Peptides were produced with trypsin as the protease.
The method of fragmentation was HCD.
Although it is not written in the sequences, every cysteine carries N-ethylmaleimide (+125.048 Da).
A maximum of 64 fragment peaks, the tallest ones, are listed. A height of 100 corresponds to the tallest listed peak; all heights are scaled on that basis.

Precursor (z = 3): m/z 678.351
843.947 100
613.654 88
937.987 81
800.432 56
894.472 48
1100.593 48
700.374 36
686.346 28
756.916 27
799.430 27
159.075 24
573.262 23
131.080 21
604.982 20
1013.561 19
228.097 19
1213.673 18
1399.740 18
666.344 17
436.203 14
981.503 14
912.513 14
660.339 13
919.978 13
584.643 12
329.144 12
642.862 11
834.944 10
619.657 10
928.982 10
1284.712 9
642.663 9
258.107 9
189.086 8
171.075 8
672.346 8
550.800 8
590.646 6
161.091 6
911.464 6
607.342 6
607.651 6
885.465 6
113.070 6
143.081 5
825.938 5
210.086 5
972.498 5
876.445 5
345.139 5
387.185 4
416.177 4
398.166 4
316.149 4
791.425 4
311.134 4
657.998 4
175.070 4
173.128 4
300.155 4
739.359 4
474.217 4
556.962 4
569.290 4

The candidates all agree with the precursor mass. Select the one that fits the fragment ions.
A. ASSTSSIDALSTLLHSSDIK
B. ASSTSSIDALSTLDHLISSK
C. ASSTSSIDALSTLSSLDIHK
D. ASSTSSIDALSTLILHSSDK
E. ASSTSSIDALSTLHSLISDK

ASSTSSIDALSTLILHSSDK, listed as D.

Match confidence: very high, 99%
Fragment matches: 436.203: y4 | 573.262: y5 | 686.346: y6 | 799.430: y7 | 912.513: y8 | 1013.561: y9 | 1100.593: y10 | 550.800: y10++ | 1213.673: y11 | 607.342: y11++ | 1284.712: y12 | 642.862: y12++ | 1399.740: y13 | 700.374: y13++ | 756.916: y14++ | 800.432: y15++ | 843.947: y16++ | 894.472: y17++ | 937.987: y18++ | 981.503: y19++ | 159.075: b2 | 791.425: y15-H2O++ | 834.944: y16-H2O++ | 885.465: y17-H2O++ | 928.982: y18-H2O++ | 972.498: y19-H2O++ | 228.097: b3-H2O | 329.144: b4-H2O | 416.177: b5-H2O | 131.080: a2 | 672.346: precursor-H2O+++ | 161.091: internal ST-CO | 171.075: internal ST-H2O | 175.070: internal SS | 189.086: internal ST | 300.155: internal IDA | 316.149: internal SID | 387.185: internal SIDA